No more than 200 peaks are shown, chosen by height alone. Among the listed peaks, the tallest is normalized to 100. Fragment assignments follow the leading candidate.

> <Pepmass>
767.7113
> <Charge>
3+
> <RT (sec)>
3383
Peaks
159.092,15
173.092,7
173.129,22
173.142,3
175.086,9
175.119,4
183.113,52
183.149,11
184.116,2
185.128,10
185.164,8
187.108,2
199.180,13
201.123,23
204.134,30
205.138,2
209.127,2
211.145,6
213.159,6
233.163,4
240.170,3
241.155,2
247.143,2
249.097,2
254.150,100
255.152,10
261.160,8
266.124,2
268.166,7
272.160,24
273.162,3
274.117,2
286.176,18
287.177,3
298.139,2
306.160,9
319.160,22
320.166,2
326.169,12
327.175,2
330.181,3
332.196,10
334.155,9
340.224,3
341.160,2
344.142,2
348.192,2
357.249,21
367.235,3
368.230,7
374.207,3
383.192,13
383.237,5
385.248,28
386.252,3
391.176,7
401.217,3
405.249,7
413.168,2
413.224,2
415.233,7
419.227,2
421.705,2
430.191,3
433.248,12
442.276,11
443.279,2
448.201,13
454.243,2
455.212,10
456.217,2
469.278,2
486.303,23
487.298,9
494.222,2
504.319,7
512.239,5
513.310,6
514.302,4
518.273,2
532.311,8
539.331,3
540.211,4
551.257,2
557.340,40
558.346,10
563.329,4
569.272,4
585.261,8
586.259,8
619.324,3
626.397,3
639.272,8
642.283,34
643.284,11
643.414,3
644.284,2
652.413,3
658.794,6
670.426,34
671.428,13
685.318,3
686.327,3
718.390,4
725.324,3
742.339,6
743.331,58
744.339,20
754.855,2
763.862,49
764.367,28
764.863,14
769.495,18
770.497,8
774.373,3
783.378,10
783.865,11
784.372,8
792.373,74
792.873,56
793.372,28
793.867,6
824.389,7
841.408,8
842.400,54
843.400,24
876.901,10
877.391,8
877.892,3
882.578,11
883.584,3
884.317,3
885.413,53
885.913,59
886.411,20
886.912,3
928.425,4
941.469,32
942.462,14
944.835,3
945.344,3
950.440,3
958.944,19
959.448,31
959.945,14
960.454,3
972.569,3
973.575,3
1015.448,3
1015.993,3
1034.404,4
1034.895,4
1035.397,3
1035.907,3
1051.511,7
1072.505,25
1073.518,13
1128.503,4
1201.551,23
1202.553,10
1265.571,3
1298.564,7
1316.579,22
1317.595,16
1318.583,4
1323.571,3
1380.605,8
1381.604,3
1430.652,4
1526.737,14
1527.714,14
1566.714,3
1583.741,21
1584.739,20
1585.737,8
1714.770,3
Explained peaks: 204.134 -> y2, 319.160 -> y3, 448.201 -> y4, 585.261 -> y5, 642.283 -> y6, 743.331 -> y7, 842.400 -> y8, 421.705 -> y8^2, 941.469 -> y9, 1072.505 -> y10, 1201.551 -> y11, 1316.579 -> y12, 658.794 -> y12^2, 763.862 -> y14^2, 1583.741 -> y15, 792.373 -> y15^2, 885.413 -> y16^2, 958.944 -> y17^2, 201.123 -> b2, 272.160 -> b3, 385.248 -> b4, 532.311 -> b5, 718.390 -> b6, 187.108 -> y2-NH3, 430.191 -> y4-H2O, 725.324 -> y7-H2O, 824.389 -> y8-H2O, 1298.564 -> y12-H2O, 754.855 -> y14-H2O^2, 1566.714 -> y15-NH3, 783.865 -> y15-NH3^2, 876.901 -> y16-NH3^2, 950.440 -> y17-NH3^2, 183.113 -> b2-H2O, 254.150 -> b3-H2O, 367.235 -> b4-H2O, 514.302 -> b5-H2O, 173.129 -> a2, 357.249 -> a4, 504.319 -> a5, 173.092 -> internal-TA, 183.149 -> internal-PL-CO, 185.128 -> internal-AL, 211.145 -> internal-PL, 233.163 -> internal-LF-CO, 261.160 -> internal-LF, 268.166 -> internal-GPL, 286.176 -> internal-TAL, 306.160 -> internal-FW-CO, 326.169 -> internal-PLD, 332.196 -> internal-ALF, 334.155 -> internal-FW, 341.160 -> internal-WGP, 383.192 -> internal-GPLD, 391.176 -> internal-FWG, 454.243 -> internal-WGPL, 455.212 -> internal-PLDE, 518.273 -> internal-ALFW, 685.318 -> internal-PLDEMV, 159.092 -> immonium W, 184.116 -> b2-H2O iso1, 205.138 -> y2 iso1, 255.152 -> b3-H2O iso1, 273.162 -> b3 iso1, 287.177 -> internal-TAL iso1, 320.166 -> y3 iso1, 327.175 -> internal-PLD iso1, 386.252 -> b4 iso1, 456.217 -> internal-PLDE iso1, 643.284 -> y6 iso1, 644.284 -> y6 iso2, 744.339 -> y7 iso1, 764.367 -> y14^2 iso1, 764.863 -> y14^2 iso2, 784.372 -> y15-NH3^2 iso1, 792.873 -> y15^2 iso1, 793.372 -> y15^2 iso2, 793.867 -> y15^2 iso3, 843.400 -> y8 iso1, 885.913 -> y16^2 iso1, 886.411 -> y16^2 iso2, 886.912 -> y16^2 iso3, 959.448 -> y17^2 iso1, 959.945 -> y17^2 iso2, 960.454 -> y17^2 iso3, 1073.518 -> y10 iso1, 1202.553 -> y11 iso1, 1584.739 -> y15 iso1, 1585.737 -> y15 iso2
Putative IDs:
- VTALFWGPLDEMVVTGHEN(deam)GK, near certain, 99%
PTMs: deamidation on N19
Elemental formula: C104H157N25O32S
Mass error: -1.2 ppm
Intensity explained: 73%
Backbone bonds with an ion: 17 of 20

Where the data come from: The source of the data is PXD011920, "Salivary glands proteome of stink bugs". Sample details: material: salivary glands (mature females); extract: soluble protein, trypsin digest. Proteins were proteolysed with trypsin. The instrument used was Q Exactive Plus.